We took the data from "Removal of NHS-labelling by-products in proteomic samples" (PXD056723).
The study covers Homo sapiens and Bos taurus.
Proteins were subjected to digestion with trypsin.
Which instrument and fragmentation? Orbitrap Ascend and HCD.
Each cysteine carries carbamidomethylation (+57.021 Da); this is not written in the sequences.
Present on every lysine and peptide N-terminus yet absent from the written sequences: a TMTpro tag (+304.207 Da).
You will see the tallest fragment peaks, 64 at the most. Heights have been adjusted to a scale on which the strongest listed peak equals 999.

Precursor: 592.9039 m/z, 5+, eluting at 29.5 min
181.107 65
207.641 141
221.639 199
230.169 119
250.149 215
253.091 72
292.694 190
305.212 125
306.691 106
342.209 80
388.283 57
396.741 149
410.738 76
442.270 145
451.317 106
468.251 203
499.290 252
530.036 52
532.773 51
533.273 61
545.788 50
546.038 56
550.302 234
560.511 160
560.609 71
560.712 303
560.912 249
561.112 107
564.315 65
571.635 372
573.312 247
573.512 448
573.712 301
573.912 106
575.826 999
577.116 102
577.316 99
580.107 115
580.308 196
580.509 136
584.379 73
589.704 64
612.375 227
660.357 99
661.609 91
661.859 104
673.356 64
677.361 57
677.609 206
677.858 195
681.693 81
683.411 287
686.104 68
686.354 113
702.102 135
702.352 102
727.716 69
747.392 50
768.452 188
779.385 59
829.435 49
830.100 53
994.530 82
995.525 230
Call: HGLAHDEM[+15.9949]KS[+79.9663]PREPGYK (99%)
Chemical formula: C108[13C]21H206N29[15N]6O39PS | Mass error: -12.3 ppm | Explained intensity: 51% | Order taken from the database: M8-S10, P11-E13, P14-Y16
Ions assigned: 221.639 [b1(2+)], 250.149 [b2(2+)], 305.212 [intact tag], 306.691 [b3(2+)], 342.209 [b4(2+)], 410.738 [b5(2+)], 442.270 [b1], 451.317 [y1], 468.251 [b6(2+)], 499.290 [b2], 532.773 [b7(2+)], 533.273 [b7(2+) isotope], 573.312 [p-98(5+)], 573.512 [p-98(5+) isotope], 573.712 [p-98(5+) 2nd isotope], 573.912 [p-98(5+) 3rd isotope], 575.826 [y7(2+)], 580.107 [p-64(5+)], 580.308 [p-64(5+) isotope], 580.509 [p-64(5+) 2nd isotope], 584.379 [a3], 612.375 [b3], 683.411 [b4], 768.452 [y4]